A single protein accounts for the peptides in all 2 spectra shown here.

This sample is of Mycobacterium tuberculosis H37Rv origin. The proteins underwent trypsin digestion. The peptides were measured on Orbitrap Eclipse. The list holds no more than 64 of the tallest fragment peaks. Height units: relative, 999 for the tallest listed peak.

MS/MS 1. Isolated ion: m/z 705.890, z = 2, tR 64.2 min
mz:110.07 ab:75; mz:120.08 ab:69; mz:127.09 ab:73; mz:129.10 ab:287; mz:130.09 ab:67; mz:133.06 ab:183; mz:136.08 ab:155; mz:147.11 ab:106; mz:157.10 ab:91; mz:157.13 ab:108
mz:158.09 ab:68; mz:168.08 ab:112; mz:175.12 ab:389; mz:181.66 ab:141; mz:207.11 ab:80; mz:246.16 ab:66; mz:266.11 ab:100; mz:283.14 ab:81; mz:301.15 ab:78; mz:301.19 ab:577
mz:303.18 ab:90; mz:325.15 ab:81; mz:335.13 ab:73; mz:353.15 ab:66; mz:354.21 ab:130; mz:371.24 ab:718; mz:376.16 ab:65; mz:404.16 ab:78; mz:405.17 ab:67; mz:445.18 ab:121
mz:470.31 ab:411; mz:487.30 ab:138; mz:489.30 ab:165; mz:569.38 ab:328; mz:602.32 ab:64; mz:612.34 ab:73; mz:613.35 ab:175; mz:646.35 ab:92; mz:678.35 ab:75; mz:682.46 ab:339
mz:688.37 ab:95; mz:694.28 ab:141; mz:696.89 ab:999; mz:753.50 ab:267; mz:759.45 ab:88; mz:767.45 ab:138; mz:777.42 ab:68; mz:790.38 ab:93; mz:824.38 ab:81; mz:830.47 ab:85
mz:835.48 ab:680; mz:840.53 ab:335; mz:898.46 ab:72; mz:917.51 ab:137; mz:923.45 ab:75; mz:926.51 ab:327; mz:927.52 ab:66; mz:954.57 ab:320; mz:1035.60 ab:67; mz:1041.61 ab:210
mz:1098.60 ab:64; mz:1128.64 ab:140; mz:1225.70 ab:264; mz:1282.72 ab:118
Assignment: QGPSSNSALVVPVR
P(correct): 0.99
Fragment annotation: 175.12 [y1 +R], 371.24 [y3 +PV], 470.31 [y4 +V], 569.38 [y5 +V], 682.46 [y6 +L], 753.50 [y7 +A], 840.53 [y8 +S], 954.57 [y9 +N], 1041.61 [y10 +S], 1128.64 [y11 +S], 1225.70 [y12 +P], 613.35 [y12^2], 1282.72 [y13 +G], 283.14 [b3 +QGP], 354.21 [y3-NH3], 168.08 [b2-H2O], 266.11 [b3-NH3], 353.15 [b4-NH3], 923.45 [b10-H2O], 158.09 [a2], 696.89 [precursor-H2O^2]

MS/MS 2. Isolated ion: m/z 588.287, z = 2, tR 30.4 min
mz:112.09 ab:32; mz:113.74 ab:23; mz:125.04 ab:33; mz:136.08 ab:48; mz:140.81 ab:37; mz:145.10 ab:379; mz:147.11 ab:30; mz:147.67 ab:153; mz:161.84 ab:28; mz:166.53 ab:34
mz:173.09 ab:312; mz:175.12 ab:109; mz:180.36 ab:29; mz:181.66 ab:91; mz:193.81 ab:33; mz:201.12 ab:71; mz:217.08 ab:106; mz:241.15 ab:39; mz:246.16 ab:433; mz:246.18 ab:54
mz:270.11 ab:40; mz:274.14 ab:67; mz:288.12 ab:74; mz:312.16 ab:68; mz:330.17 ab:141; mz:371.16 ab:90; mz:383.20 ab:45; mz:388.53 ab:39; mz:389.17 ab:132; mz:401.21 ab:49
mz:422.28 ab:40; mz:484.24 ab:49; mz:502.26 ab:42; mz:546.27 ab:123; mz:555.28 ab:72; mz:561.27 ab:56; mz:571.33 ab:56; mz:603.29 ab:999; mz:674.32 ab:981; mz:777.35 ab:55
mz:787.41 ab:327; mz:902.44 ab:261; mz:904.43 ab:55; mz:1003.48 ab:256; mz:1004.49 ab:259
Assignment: TATDLAGGQDAR
P(correct): 0.99
Fragment annotation: 175.12 [y1 +R], 246.16 [y2 +A], 546.27 [y5 +GQD], 603.29 [y6 +G], 674.32 [y7 +A], 787.41 [y8 +L], 902.44 [y9 +D], 1003.48 [y10 +T], 173.09 [b2 +TA], 274.14 [b3 +T], 389.17 [b4 +D], 502.26 [b5 +L], 371.16 [b4-H2O], 484.24 [b5-H2O], 555.28 [b6-H2O], 145.10 [a2], 217.08 [int TD], 270.11 [int ATD-H2O], 288.12 [int ATD], 312.16 [int TDL-H2O], 330.17 [int TDL], 401.21 [int ATDL], 112.09 [immonium R-NH3], 1004.49 [y10 isotope]

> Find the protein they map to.
Phenolphthiocerol/phthiocerol polyketide synthase subunit C (ppsC, P96202).